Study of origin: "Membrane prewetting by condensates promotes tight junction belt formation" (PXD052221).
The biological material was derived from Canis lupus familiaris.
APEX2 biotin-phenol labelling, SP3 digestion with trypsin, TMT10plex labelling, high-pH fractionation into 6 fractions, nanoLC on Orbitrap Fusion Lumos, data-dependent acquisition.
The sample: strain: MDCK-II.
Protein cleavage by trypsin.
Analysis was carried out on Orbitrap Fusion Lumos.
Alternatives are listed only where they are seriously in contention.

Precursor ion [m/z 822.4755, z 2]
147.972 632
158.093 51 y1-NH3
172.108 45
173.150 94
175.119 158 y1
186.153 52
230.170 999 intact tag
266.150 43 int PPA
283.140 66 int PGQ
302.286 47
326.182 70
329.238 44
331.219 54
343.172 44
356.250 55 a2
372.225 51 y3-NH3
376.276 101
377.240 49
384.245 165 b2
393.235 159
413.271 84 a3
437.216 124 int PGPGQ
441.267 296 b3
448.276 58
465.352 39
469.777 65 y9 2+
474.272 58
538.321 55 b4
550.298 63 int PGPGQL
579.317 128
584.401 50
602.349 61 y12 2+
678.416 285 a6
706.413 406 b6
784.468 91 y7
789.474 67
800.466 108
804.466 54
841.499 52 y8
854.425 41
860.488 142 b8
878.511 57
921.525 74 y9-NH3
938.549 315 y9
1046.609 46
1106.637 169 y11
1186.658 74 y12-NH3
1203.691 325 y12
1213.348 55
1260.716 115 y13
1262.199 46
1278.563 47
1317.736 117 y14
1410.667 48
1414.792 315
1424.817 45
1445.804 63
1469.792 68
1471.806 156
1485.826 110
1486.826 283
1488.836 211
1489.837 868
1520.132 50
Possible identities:
1) [TMT6plex]-PGGPPAPGPGQLTLR (almost certain)
Monoisotopic mass: 1642.9358 Da
Error: +0.4 ppm
Intensity explained: 50%
Cleavages seen: 8 of 14
Source protein: Synaptic vesicle membrane protein VAT-1 homolog (VAT1, A0A8C0LX65)
Position in protein: 75-89
Species: Canis lupus
Observed mass: 1642.936 Da
Residues whose order the peaks leave open: P5-A6, P9-L14